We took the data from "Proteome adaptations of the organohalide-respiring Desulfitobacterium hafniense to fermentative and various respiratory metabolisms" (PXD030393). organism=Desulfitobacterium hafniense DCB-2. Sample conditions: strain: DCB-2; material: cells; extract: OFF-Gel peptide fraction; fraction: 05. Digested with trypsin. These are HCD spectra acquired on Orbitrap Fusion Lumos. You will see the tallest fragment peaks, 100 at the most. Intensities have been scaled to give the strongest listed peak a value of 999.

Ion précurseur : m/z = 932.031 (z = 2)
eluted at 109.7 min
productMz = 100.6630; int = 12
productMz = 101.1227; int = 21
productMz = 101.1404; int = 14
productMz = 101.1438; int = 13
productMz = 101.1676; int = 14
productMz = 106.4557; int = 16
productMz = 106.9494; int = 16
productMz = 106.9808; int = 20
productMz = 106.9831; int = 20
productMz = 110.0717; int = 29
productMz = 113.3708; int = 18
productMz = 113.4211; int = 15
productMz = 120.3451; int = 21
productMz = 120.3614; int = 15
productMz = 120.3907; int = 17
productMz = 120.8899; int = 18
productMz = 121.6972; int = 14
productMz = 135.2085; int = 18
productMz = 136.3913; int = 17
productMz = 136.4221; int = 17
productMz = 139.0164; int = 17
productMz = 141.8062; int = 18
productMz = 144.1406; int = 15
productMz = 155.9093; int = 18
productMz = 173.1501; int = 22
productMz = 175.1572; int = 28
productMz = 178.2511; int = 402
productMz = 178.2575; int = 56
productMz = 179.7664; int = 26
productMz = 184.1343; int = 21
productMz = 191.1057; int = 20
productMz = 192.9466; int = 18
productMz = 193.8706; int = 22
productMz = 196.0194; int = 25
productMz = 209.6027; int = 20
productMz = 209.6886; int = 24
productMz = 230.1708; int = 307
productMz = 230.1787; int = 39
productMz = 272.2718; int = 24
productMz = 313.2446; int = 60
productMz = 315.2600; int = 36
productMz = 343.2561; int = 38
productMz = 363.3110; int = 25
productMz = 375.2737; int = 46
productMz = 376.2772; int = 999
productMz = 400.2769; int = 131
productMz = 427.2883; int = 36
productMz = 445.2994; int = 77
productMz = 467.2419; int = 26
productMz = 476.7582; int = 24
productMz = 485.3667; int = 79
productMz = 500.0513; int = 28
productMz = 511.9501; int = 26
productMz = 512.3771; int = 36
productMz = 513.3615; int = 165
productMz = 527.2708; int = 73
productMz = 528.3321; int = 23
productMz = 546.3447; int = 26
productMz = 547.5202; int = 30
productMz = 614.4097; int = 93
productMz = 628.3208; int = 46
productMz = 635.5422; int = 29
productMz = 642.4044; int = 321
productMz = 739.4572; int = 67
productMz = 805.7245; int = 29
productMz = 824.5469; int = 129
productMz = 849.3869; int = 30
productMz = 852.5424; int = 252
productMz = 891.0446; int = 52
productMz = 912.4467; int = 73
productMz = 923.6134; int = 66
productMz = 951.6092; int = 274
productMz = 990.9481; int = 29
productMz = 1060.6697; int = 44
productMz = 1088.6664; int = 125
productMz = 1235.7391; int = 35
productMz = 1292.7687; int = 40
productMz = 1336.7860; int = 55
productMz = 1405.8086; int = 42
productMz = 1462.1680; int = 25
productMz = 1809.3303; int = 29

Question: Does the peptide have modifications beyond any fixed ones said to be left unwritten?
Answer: Yes; a TMT 6/10/11-plex tag on the N-terminus, trioxidation on C11 and a TMT 6/10/11-plex tag on K12.

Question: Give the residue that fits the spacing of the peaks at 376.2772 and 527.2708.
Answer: Observed difference: 150.9936. Matching residue: cysteine (C) with trioxidation. Residue mass: 150.9939.

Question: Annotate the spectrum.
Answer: 110.0717 Imm-H; 230.1708 tag ion; 315.2600 a1; 343.2561 b1; 376.2772 y1; 400.2769 b2; 485.3667 a3; 513.3615 b3; 527.2708 y2; 614.4097 a4; 628.3208 y3; 642.4044 b4; 739.4572 b5; 824.5469 a6; 852.5424 b6; 912.4467 y5; 923.6134 a7; 951.6092 b7; 1060.6697 a8; 1088.6664 b8; 1235.7391 b9; 1336.7860 b10

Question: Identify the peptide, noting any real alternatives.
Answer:
- (tmt)-LGIEPLVHFTC(triox)K(tmt) - probable

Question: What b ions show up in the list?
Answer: b1, b2, b3, b4, b5, b6, b7, b8, b9 and b10.

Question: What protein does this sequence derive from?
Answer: Methylenetetrahydrofolate reductase (Dhaf_0077, B8FY41), residues 75 to 86.

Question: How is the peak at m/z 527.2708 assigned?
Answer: Ion y2 is the peak at m/z 527.2708: the last 2 residues (CK), charge 1+.